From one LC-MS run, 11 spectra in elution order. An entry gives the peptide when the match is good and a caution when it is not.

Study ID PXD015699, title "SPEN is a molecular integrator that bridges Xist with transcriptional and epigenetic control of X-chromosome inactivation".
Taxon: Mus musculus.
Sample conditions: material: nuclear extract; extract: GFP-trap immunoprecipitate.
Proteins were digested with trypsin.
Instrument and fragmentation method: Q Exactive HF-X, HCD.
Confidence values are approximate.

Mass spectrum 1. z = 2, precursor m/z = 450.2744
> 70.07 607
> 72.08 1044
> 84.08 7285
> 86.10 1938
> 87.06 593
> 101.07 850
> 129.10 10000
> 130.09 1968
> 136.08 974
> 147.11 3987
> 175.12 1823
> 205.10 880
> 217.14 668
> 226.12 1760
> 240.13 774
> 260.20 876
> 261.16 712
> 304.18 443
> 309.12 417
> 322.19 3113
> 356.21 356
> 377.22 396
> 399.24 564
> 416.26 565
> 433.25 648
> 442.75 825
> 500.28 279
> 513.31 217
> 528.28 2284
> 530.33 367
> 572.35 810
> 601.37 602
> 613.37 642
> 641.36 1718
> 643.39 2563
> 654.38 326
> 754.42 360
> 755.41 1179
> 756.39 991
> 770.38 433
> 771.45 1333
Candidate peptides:
  KQAGVAIGR: very likely, 95%
Ions assigned: 175.12 -> y1 | 416.26 -> y4 | 572.35 -> y6 | 643.39 -> y7 | 771.45 -> y8 | 399.24 -> y4-NH3 | 754.42 -> y8-NH3 | 240.13 -> b2-NH3 | 72.08 -> immonium V | 84.08 -> immonium K-NH3 | 86.10 -> immonium L/I | 101.07 -> immonium Q

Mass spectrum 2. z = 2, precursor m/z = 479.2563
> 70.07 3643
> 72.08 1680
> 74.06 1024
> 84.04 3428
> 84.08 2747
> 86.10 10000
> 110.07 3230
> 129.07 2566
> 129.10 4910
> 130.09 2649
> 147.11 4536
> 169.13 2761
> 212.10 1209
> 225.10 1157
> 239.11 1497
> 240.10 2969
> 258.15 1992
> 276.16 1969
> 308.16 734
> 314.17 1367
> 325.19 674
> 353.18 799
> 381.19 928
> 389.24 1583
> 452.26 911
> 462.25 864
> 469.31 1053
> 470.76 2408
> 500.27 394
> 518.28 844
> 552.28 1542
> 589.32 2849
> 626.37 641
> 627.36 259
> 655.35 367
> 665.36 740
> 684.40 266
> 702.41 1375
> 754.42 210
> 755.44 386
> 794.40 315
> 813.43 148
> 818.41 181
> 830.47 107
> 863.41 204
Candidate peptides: no peptide assigned

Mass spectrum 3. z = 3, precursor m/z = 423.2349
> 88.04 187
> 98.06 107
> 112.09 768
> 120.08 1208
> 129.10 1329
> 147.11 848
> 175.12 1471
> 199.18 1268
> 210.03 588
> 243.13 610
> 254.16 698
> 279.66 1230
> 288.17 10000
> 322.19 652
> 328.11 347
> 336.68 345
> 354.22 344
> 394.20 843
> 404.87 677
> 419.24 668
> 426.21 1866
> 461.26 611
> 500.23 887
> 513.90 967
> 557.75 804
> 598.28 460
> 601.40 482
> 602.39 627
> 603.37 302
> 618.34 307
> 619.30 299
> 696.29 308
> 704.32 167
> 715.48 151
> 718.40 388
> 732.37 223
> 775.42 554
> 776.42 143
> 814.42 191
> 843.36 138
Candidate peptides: no confident match

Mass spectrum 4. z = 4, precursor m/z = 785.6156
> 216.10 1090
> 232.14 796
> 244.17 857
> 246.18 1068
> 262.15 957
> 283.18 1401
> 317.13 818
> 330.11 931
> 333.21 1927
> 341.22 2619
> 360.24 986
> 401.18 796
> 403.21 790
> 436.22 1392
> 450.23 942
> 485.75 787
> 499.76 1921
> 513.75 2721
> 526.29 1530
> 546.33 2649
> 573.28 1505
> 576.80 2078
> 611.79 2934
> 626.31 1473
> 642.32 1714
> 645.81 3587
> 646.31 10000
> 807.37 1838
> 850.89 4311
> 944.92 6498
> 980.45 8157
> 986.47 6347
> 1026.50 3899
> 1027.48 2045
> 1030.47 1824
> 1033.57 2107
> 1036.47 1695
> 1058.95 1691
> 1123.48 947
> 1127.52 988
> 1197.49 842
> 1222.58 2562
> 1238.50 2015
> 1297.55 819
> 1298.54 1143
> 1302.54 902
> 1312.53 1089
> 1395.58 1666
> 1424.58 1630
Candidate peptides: no confident match

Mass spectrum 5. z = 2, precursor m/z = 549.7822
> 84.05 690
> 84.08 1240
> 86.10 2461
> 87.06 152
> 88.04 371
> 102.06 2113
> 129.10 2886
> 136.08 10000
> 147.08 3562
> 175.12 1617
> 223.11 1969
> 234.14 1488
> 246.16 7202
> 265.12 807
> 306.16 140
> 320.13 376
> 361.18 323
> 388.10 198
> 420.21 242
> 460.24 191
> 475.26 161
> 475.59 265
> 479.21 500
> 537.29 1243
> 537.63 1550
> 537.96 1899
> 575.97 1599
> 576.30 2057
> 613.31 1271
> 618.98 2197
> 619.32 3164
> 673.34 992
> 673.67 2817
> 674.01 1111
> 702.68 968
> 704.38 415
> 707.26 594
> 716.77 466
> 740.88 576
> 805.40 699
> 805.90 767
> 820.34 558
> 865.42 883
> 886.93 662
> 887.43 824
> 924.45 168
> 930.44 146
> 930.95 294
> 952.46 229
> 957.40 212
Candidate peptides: not identified

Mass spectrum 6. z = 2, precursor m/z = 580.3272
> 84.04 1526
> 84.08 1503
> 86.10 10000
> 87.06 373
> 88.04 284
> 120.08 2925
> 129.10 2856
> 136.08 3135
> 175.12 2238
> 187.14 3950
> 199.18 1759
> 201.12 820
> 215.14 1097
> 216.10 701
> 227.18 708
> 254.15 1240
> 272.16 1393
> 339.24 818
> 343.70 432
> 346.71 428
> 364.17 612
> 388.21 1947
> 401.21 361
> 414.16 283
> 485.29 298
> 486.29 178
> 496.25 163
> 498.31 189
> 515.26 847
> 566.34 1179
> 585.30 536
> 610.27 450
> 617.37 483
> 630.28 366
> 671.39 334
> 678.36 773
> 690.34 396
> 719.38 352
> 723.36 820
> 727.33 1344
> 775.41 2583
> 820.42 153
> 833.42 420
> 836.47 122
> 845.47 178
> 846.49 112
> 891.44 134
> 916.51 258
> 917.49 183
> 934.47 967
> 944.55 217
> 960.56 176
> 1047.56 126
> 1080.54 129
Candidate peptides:
  LGTLPPAFSTR: toss-up, 55%
Ions assigned: 175.12 -> y1 | 678.36 -> y6 | 775.41 -> y7 | 388.21 -> y7^2+ | 272.16 -> b3 | 254.15 -> b3-H2O | 187.14 -> TL-CO internal | 215.14 -> TL internal | 86.10 -> immonium L/I | 120.08 -> immonium F

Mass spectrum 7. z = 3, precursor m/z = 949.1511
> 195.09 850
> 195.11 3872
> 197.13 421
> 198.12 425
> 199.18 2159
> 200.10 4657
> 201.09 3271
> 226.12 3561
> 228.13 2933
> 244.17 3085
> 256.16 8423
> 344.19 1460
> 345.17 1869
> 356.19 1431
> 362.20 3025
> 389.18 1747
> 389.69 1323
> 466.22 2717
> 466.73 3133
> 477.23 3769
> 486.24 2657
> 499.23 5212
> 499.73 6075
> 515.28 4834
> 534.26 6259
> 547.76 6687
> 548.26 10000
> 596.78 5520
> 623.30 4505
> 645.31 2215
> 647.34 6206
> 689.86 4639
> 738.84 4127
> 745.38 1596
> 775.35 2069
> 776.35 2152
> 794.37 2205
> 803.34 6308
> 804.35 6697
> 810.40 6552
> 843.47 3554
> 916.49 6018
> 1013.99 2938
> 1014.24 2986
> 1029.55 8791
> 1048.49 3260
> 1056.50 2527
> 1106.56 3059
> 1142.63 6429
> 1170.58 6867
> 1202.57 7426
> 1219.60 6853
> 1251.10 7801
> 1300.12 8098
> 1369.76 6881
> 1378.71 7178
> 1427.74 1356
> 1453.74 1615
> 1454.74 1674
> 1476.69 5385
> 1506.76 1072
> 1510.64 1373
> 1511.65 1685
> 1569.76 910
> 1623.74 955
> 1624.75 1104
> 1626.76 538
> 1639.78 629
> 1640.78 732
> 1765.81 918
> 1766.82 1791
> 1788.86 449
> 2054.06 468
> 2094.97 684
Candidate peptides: no reliable match

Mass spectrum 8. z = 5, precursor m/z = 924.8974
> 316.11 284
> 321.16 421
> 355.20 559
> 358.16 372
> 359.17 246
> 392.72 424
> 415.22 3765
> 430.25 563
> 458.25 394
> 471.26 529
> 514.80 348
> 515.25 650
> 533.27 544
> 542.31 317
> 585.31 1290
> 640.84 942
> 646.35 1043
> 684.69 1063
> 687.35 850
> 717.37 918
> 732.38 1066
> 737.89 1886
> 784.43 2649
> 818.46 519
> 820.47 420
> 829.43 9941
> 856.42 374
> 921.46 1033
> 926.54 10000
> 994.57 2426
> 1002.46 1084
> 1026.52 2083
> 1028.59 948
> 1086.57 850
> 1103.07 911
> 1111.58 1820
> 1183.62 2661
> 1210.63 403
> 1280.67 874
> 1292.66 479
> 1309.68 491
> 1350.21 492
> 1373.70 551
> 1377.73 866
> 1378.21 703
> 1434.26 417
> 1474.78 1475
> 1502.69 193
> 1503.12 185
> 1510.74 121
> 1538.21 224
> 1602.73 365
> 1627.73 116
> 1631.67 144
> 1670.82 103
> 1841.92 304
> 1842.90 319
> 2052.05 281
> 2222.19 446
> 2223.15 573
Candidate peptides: unidentified
Several fragments fit a peptide of similar m/z: AVPIPPHPIYIPPSMMEHTLPPPPSGLPFNAQPR (4+, m/z 924.74): 471.26 -> y4 | 585.31 -> y5 | 732.38 -> y6 | 829.43 -> y7 | 1086.57 -> y10 | 1183.62 -> y11 | 1280.67 -> y12 | 1377.73 -> y13 | 1474.78 -> y14

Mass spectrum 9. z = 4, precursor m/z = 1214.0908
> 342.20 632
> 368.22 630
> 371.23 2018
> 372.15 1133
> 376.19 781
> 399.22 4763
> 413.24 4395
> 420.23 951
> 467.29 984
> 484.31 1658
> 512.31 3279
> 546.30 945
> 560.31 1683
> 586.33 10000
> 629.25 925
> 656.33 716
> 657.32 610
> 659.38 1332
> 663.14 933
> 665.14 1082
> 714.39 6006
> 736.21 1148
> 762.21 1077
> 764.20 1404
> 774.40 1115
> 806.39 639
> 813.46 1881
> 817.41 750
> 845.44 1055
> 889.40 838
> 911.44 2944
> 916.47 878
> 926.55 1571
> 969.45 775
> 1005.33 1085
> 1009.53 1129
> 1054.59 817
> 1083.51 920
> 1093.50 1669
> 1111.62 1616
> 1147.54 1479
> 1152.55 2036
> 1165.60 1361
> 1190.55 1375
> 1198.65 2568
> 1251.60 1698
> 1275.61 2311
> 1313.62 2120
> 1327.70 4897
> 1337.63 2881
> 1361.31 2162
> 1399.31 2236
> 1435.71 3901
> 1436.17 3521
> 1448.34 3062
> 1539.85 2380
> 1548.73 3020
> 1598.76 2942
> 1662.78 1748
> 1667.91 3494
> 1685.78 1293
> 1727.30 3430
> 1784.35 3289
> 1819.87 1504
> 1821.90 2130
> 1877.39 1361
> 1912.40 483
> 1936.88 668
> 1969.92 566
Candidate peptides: unknown

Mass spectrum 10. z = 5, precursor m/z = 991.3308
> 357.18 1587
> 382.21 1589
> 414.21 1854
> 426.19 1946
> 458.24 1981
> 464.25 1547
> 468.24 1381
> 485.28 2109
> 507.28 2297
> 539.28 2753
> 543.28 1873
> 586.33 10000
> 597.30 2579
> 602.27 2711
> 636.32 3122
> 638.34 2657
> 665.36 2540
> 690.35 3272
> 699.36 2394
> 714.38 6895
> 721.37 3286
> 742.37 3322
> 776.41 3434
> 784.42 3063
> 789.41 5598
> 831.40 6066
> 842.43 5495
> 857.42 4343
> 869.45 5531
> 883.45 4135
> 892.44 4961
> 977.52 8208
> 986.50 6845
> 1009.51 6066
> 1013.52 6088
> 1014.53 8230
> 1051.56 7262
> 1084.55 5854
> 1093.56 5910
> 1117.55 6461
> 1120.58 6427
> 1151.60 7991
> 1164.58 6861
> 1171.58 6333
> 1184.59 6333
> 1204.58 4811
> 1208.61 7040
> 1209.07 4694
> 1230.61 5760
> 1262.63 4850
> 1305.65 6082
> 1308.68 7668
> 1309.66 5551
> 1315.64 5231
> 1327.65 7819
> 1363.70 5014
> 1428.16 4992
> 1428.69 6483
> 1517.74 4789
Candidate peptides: no peptide assigned

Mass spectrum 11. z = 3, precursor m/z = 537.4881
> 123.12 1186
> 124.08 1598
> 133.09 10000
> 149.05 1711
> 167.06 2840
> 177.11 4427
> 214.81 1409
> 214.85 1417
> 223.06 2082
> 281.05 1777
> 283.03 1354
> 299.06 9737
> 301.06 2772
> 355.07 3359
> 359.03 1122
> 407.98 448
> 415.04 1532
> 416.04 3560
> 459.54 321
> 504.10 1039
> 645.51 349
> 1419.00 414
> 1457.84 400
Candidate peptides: no confident match